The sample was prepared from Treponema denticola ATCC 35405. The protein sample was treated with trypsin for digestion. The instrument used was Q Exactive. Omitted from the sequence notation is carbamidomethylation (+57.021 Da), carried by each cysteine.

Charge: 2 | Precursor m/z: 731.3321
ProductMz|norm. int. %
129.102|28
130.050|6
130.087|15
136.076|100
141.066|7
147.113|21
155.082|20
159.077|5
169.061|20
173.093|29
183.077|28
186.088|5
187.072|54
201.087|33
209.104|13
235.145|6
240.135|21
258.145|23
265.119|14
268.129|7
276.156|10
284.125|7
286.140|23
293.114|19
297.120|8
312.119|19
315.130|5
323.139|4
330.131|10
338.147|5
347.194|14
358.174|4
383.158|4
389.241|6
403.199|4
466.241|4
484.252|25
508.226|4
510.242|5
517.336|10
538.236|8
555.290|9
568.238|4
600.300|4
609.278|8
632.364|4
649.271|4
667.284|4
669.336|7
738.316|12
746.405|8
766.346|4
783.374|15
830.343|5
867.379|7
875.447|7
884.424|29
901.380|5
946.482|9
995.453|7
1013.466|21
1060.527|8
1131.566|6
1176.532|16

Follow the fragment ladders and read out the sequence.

Precursor neutral mass is 1460.650 Da (m/z 731.3321, charge state 2+).

y fragments, read from the C-terminus, starting with one water and one proton (19.018):
y1 147.113: +128.095 = K
y2 276.156: +129.043 = E
y3 347.194: +71.038 = A
y4 484.252: +137.058 = H
y5 555.290: +71.038 = A
y6 669.336: +114.046 = N
y7 783.374: +114.038 = N
y8 884.424: +101.050 = T
y9 1013.466: +129.042 = E
y10 1176.532: +163.066 = Y
Beyond the last y ion, up to the whole peptide (MH+): 285.12 = a gap, perhaps E + R

b ions: N-terminus first, starting mass one proton (1.007):
b? 187.072: +186.065 = a gap, perhaps W, or A + D, or E + G
b? 286.140: +99.068 = V

Reading, N- to C-terminus: <gap 186.065>VYETNNAHAEK (unresolved stretches are given as masses).

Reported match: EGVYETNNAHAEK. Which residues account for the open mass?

EG accounts for the 186.065 gap (calc. 186.064).
The whole peptide comes to 1460.653 Da, against 1460.650 measured.

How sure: 0.99
Identified fragments:
imm. Y	136.076
b2	187.072
AE internal	201.087
AE-CO internal	173.093
y8	884.424
y1-H2O	129.102
AE-H2O internal	183.077
y4	484.252
a3	258.145
b3	286.140
y9	1013.466
y1	147.113
b2-H2O	169.061
YE internal	293.114
y10	1176.532
y7	783.374
y1-NH3	130.087
YE-CO internal	265.119
y3	347.194
AH internal	209.104
y2	276.156
y5	555.290
y9-H2O	995.453
b3-H2O	268.129
y6	669.336
HAE internal	338.147
a2	159.077
NA internal	186.088
y7-NH3	766.346
y4-H2O	466.241
b12-H2O^2	649.271